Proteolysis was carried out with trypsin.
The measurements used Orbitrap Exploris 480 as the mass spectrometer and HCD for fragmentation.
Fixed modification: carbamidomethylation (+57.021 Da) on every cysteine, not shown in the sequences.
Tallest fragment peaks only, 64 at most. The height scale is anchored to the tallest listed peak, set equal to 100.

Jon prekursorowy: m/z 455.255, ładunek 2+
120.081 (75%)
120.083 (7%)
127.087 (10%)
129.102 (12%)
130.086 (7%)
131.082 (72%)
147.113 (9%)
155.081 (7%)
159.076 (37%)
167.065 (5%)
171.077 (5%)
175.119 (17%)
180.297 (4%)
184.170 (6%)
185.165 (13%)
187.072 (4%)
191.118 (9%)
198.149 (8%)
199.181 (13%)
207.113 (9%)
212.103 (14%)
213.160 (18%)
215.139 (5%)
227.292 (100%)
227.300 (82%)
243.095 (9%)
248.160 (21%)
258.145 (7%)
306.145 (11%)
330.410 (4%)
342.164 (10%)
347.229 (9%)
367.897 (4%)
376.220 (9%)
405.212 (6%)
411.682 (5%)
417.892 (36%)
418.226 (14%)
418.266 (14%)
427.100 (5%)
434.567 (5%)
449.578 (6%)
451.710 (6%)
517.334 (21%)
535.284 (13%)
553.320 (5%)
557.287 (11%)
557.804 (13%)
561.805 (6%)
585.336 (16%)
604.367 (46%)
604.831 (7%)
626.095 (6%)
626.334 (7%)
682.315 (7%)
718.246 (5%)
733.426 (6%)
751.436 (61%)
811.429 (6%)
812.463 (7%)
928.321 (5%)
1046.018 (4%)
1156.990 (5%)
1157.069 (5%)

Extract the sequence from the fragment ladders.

Precursor: m/z 455.255; charge: 2+; neutral mass: 908.495 Da.

y series read C-terminus first; origin at water plus a proton (19.018):
y1 147.113: +128.095 = K
y2 248.160: +101.047 = T
y3 347.229: +99.069 = V
y4 418.266: +71.037 = A
y5 517.334: +99.068 = V
y6 604.367: +87.033 = S
y7 751.436: +147.069 = F
Remaining mass between the last y ion and MH+: 158.07 = a gap consistent with A + S, or G + T

b series, N-terminal residue first, counted from a proton (1.007):
b2 159.076: +158.069 = a gap consistent with A + S, or G + T
b3 306.145: +147.069 = F

From these steps alone: <gap 158.069>FSVAVTK.

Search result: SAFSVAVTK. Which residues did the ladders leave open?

SA weighs 158.069, for the gap of 158.069.
Its calculated mass is 908.497 Da, and the precursor gives 908.495.

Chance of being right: 0.99
Matched peaks:
| m/z | ion |
|---|---|
| 120.081 | F immonium |
| 129.102 | y1-H2O |
| 130.086 | y1-NH3 |
| 131.082 | a2 |
| 147.113 | y1 |
| 159.076 | b2 |
| 248.160 | y2 |
| 258.145 | SVA internal |
| 306.145 | b3 |
| 347.229 | y3 |
| 376.220 | y7²⁺ |
| 405.212 | AFSV internal |
| 418.266 | y4 |
| 517.334 | y5 |
| 604.367 | y6 |
| 733.426 | y7-H2O |
| 751.436 | y7 |